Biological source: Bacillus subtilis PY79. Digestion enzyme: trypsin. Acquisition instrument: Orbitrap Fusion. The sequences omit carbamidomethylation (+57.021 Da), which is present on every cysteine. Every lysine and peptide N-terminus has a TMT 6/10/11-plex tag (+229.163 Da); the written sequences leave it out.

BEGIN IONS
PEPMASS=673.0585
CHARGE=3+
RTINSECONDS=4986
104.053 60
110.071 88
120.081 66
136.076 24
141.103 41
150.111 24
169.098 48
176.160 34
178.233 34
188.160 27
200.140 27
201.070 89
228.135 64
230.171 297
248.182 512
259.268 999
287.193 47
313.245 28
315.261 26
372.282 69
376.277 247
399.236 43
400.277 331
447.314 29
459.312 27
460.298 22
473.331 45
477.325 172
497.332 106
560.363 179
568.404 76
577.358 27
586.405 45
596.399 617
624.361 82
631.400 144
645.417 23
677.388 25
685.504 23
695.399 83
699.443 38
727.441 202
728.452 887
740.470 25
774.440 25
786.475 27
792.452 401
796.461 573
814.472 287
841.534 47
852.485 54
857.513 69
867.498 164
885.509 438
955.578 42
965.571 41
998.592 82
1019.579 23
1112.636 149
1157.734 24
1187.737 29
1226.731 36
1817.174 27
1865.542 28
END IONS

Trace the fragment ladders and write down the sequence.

Precursor m/z = 673.0585, charge = 3+, neutral mass = 2016.154 Da.

y ions, from the C-terminus, starting at water plus a proton (19.018):
y1 376.277: +357.259 = K(+229.16)
y2 477.325: +101.048 = T
y3 624.361: +147.036 = M(+15.99)
y4 695.399: +71.038 = A
y5 792.452: +97.053 = P
y7 1019.579: +227.127 = a gap that fits A + R, or L/I + N, or Q + V (order open)
From: last y ion; to: whole peptide (MH+); difference: 997.58 = a stretch that the mass alone does not identify

Series: b; read from: N-terminus; start: a proton (1.007):
b1 287.193: +286.186 = G with the terminal +229.16
b2 400.277: +113.084 = L/I
b3 497.332: +97.055 = P
b4 596.399: +99.067 = V
b5 727.441: +131.042 = M
b6 814.472: +87.031 = S
b7 885.509: +71.037 = A
b8 998.592: +113.083 = L/I
b9 1112.636: +114.044 = N

Between the cleavages of b 1112.636 and y 792.452, by the precursor mass: 113.08 = L/I

The peptide comes out as GLPVMSAINLPAM[+15.9949]TK, calculated mass 2016.152 Da. The masses do not tell L from I, so that choice is not read from the ladders.

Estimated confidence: 99%
Identified fragments:
immonium M	104.053
internal-PA-CO	141.103
internal-PA	169.098
internal-IN-CO	200.140
internal-IN	228.135
cleaved tag	230.171
b1	287.193
a2	372.282
y1	376.277
b2	400.277
y2-H2O	459.312
y2-NH3	460.298
y2	477.325
b3	497.332
y3-CH4SO	560.363
a4	568.404
b4	596.399
y3	624.361
y4-CH4SO	631.400
y4-H2O	677.388
y4	695.399
a5	699.443
b5	727.441
y5-CH4SO	728.452
y5-H2O	774.440
a6	786.475
y5	792.452
b6-H2O	796.461
b6	814.472
y6-CH4SO	841.534
a7	857.513
b7-H2O	867.498
b7	885.509
y7-CH4SO	955.578
b8	998.592
y7	1019.579
b9	1112.636
y10-CH4SO	1226.731